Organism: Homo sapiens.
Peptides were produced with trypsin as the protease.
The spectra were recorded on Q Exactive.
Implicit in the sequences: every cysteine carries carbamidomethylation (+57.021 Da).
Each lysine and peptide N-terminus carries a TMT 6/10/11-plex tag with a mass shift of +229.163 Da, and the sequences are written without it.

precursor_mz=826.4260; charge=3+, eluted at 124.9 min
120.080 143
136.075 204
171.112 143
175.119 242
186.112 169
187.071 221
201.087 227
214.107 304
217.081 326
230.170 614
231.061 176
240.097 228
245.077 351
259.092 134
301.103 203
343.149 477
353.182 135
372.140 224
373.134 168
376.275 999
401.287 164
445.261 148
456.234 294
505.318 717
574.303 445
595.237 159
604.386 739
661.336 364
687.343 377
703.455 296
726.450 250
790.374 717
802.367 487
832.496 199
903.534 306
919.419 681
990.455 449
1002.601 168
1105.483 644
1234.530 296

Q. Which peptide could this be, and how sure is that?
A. SQESQ[+0.9840]EADEQLVAEVVEK
Est. probability: 0.99

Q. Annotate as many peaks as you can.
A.
y1	376.275
y2	505.318
y3	604.386
y4	703.455
y5	832.496
y6	903.534
y7	1002.601
b2	445.261
b3	574.303
b4	661.336
b5	790.374
b6	919.419
b7	990.455
b8	1105.483
b9	1234.530
int VA	171.112
int AD	187.071
int EA	201.087
int ES	217.081
int DE	245.077
int Q[+0.9840]E	259.092
int DEQ	373.134
whole tag	230.170

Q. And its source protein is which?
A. Transforming acidic coiled-coil-containing protein 1 (TACC1, O75410), residues 91 to 108.

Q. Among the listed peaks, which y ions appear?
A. y1, y2, y3, y4, y5, y6 and y7.